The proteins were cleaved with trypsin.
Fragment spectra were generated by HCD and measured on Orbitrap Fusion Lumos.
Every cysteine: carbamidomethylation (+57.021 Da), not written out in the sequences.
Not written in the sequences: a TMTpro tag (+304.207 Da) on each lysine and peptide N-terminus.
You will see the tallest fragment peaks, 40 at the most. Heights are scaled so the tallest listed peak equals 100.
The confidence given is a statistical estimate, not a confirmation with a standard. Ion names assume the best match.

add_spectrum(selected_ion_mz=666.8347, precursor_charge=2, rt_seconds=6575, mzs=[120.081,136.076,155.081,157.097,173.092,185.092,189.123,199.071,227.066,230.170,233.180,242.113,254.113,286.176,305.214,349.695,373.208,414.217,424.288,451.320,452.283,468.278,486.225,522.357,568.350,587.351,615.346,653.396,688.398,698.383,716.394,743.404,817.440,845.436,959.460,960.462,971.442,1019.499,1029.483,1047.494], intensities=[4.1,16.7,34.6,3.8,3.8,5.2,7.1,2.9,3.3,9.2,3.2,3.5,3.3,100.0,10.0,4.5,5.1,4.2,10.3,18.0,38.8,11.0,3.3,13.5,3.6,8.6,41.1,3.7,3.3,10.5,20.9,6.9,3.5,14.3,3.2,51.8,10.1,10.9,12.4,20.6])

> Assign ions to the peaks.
{"189.123": "y2 +GL", "286.176": "y3 +P", "373.208": "y4 +S", "452.283": "b1 +F", "615.346": "b2 +Y", "716.394": "b3 +T", "845.436": "b4 +E", "960.462": "b5 +D", "1047.494": "b6 +S", "698.383": "b3-18", "1029.483": "b6-18", "424.288": "a1", "587.351": "a2", "688.398": "a3", "817.440": "a4", "1019.499": "a6", "155.081": "internal PG", "157.097": "internal SP-28", "185.092": "internal SP", "242.113": "internal SPG", "120.081": "imm(F)", "136.076": "imm(Y)", "305.214": "intact tag"}

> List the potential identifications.
1. FYTEDSPGL	firm

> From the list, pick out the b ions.
b1, b2, b3, b4, b5 and b6.